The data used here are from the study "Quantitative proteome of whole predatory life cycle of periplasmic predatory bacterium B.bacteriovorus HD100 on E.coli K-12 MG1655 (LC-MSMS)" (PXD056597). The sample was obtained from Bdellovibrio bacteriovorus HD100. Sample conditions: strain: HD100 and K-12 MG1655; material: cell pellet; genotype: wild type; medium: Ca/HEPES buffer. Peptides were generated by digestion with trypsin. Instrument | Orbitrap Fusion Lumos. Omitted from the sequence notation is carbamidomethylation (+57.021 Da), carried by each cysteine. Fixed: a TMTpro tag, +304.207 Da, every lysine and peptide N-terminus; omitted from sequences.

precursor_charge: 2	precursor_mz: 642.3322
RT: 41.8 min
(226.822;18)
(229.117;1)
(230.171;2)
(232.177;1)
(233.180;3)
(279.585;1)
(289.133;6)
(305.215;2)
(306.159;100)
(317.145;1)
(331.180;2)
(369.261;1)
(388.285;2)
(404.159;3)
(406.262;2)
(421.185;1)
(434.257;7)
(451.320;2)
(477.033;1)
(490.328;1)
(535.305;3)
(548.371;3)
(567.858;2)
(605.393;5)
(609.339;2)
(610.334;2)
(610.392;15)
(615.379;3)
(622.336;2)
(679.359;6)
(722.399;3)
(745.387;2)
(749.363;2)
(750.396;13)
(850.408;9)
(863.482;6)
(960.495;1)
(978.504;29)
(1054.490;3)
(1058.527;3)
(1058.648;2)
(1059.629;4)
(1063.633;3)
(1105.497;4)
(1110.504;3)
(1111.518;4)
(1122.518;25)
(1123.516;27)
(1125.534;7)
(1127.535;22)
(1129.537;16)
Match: ETSGAIDMR
Probability correct: 99%
Modified residues: only the fixed ones
Molecular formula: C46[13C]7H91N13[15N]2O19S
Theoretical neutral mass: 1282.6512 Da
Precursor mass error: -1.0 ppm
Intensity explained: 51%
Bonds covered: 7 of 8
Measured neutral mass: 1282.650 Da
Peak identities: {"y2": 306.159, "y3": 421.185, "y7": 749.363, "y8": 850.408, "b1": 434.257, "b2": 535.305, "b3": 622.336, "b4": 679.359, "b5": 750.396, "b6": 863.482, "b7": 978.504, "y2-NH3": 289.133, "y3-NH3": 404.159, "b7-H2O": 960.495, "a1": 406.262, "a5": 722.399, "internal ID": 229.117, "internal TSGA": 317.145, "intact tag": 305.215}